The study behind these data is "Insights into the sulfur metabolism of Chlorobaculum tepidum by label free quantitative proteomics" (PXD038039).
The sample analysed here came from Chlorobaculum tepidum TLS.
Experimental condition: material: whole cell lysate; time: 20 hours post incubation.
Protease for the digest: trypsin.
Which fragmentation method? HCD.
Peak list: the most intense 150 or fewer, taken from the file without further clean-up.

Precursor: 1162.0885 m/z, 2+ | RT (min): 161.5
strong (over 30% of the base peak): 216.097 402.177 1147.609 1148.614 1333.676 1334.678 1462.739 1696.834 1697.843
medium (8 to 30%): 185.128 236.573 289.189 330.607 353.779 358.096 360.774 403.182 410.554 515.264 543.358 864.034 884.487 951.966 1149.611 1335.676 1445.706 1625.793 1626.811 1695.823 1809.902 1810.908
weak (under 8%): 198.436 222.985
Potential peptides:
1. TNWLIAYQGEPGAYSEIAALR, probability 0.90
Modifications: none
Chemical formula: C106H159N27O32
Theoretical neutral mass: 2322.1644 Da
Explained intensity: 35%
Order taken from the database: T1-N2, A6-Q8, G9-E10, P11-E16, I17-R21
Fragment matches: 216.097 b2, 402.177 b3, 515.264 b4, 543.358 y5, 1147.609 y11, 1333.676 y13, 1334.678 y13 M+1, 1335.676 y13 M+2, 1695.823 y16